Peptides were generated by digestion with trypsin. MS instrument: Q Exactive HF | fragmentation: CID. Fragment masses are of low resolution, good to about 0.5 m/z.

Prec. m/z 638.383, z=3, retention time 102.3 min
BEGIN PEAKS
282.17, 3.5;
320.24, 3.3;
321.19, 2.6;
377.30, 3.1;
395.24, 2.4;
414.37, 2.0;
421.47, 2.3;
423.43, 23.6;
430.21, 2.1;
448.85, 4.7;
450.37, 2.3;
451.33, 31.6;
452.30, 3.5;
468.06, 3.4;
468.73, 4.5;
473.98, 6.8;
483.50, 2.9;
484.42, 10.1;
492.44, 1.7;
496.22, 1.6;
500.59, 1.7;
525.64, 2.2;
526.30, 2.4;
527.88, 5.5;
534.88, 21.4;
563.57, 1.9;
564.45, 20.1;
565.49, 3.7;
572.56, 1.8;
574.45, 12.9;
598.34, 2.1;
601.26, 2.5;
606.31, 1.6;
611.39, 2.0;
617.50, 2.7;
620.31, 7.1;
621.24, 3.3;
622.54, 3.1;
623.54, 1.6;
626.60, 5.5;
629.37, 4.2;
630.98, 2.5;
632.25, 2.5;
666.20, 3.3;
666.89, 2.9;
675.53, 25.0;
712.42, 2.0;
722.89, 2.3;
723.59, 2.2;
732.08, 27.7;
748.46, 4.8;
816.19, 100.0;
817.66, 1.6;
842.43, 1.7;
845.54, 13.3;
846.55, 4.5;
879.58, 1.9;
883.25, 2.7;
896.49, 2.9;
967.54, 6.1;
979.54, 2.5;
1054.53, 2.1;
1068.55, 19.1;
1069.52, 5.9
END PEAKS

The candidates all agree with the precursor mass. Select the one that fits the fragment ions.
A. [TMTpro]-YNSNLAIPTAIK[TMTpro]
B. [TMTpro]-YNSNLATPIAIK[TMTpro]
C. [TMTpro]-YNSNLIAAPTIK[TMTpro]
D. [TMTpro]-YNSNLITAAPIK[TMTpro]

Pick B, [TMTpro]-YNSNLATPIAIK[TMTpro].

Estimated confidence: 99%
What each peak is: 423.43 = y5 2+, 451.33 = y1, 452.30 = y1 iso1, 473.98 = y6 2+, 484.42 = b6 2+, 534.88 = b7 2+, 564.45 = y2, 565.49 = y2 iso1, 574.45 = b8-H2O 2+, 675.53 = b10 2+, 732.08 = b11 2+, 748.46 = y4, 845.54 = y5, 846.55 = y5 iso1, 896.49 = b5, 967.54 = b6, 1068.55 = b7, 1069.52 = b7 iso1